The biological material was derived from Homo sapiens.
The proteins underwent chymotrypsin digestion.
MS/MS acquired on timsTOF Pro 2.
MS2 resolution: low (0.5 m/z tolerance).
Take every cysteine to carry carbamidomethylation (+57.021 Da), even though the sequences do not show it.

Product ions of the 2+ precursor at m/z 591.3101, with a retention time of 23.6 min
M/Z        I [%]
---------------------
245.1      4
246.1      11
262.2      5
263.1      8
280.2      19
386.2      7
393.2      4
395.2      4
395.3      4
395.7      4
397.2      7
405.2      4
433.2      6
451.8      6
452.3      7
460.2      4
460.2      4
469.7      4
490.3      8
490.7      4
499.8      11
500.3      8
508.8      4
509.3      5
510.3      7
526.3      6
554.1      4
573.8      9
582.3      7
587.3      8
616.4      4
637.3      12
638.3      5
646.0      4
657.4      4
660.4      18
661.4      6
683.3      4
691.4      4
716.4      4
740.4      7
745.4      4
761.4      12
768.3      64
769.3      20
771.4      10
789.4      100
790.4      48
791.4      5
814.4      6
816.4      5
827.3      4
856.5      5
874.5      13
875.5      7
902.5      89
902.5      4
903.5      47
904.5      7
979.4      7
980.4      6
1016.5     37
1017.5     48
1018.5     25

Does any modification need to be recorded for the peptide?
No, there is none to report.

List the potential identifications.
- TTVRTTEINF	0.99

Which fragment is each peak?
y2 (280.2), y3 (393.2), y8 (979.4), y8++ (490.3), b6 (660.4), b7 (789.4), b8 (902.5), b9 (1016.5), y2-H2O (262.2), y2-NH3 (263.1), b7-H2O (771.4), b9-H2O++ (499.8), a7 (761.4), a8 (874.5), b6 isotope (661.4), b7 isotope (790.4), y8 isotope (980.4)

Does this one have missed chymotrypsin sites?
No missed cleavages.

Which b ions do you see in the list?
b6, b7, b8 and b9.